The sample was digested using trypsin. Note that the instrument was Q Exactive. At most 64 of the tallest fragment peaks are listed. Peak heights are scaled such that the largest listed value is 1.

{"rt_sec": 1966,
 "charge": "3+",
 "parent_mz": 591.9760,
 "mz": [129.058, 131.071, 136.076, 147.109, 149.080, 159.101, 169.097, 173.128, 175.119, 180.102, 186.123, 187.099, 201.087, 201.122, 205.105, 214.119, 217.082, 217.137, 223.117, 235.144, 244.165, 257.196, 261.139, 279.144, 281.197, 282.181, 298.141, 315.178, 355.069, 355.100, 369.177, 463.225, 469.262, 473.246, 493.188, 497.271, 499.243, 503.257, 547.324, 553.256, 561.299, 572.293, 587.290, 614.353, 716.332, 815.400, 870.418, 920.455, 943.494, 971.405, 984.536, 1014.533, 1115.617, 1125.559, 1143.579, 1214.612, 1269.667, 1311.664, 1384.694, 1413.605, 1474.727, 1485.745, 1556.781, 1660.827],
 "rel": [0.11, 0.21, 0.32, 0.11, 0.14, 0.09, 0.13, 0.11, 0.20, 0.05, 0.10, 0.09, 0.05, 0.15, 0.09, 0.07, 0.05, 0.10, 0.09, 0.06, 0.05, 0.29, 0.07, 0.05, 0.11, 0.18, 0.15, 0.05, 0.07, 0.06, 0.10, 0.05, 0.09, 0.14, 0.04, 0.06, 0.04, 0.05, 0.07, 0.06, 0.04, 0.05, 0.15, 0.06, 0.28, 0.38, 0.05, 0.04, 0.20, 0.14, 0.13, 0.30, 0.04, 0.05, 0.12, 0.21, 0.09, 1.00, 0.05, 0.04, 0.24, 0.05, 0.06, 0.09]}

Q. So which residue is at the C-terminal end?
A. R, that is, arginine.

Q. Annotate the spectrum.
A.
175.119 → y1 +R
473.246 → y4 +PNS
587.290 → y5 +N
716.332 → y6 +E
815.400 → y7 +V
943.494 → y8 +K
1014.533 → y9 +A
1143.579 → y10 +E
572.293 → y10++
1214.612 → y11 +A
1311.664 → y12 +P
1474.727 → y13 +Y
1660.827 → y15 +SV
201.122 → b2 +IS
1125.559 → y10-H2O
1556.781 → y14-NH3
282.181 → b3-H2O
173.128 → a2
169.097 → internal PA
201.087 → internal AE
298.141 → internal PAE
369.177 → internal PAEA
497.271 → internal PAEAK
136.076 → immonium Y

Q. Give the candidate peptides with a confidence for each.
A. ISVYPAEAKVENPNSR (confidence 99%)

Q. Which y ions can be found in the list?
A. y1, y4, y5, y6, y7, y8, y9, y10, y11, y12, y13 and y15.

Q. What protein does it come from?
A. Large ribosomal subunit protein bL27c (LOC112274372, A9T571, Physcomitrium patens), residues 126 to 141.

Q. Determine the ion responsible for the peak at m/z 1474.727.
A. m/z 1474.727 corresponds to y13, i.e. the last 13 residues (YPAEAKVENPNSR), charge 1+.